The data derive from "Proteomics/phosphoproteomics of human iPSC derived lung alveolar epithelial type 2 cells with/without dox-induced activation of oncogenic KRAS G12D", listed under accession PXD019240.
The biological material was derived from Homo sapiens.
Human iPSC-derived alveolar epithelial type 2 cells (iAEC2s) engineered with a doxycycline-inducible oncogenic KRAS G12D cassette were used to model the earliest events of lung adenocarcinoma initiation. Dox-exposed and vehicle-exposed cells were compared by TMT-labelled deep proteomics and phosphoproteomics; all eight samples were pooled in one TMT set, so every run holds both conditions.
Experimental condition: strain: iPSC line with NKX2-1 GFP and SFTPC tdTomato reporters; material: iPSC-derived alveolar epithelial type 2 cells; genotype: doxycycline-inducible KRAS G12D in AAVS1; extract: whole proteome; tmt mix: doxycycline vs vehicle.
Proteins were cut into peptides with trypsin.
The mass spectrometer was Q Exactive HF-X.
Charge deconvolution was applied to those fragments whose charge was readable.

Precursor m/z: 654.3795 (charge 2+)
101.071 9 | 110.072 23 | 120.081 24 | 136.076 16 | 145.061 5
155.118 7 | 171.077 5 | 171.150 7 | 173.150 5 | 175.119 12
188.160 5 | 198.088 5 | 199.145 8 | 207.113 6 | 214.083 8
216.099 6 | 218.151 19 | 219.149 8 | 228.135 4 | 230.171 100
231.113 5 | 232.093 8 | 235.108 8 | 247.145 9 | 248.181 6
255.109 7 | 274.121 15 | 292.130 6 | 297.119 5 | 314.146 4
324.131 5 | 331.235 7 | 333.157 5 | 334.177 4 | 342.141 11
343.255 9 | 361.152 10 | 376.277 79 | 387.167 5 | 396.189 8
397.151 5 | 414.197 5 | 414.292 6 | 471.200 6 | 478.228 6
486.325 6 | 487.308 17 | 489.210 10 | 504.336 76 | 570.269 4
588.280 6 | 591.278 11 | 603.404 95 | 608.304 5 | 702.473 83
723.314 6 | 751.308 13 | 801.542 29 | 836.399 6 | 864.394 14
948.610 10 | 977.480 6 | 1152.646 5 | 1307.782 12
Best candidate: GASGSFVVVQK[+229.1629] [near certain, 99%]
Monoisotopic mass: 1306.7448 Da
Mass error: -0.3 ppm
Intensity explained: 71%
Bonds covered: 7 of 10
Species: Homo sapiens
Precursor neutral mass: 1306.744 Da
Marked peaks: 101.071: a2, 120.081: imm F, 145.061: internal SG, 171.150: internal VV-28, 198.088: b3-18, 199.145: internal VV, 207.113: internal SF-28, 214.083: internal SGS-18, 216.099: b3, 219.149: internal FV-28, 228.135: internal VQ, 230.171: whole tag, 232.093: internal SGS, 235.108: internal SF, 247.145: internal FV, 255.109: b4-18, 274.121: internal GSF-18, 292.130: internal GSF, 334.177: internal SFV, 342.141: b5-18, 376.277: y1, 486.325: y2-18, 487.308: y2-17, 489.210: b6-18, 504.336: y2, 588.280: b7-18, 603.404: y3, 702.473: y4, 801.542: y5, 948.610: y6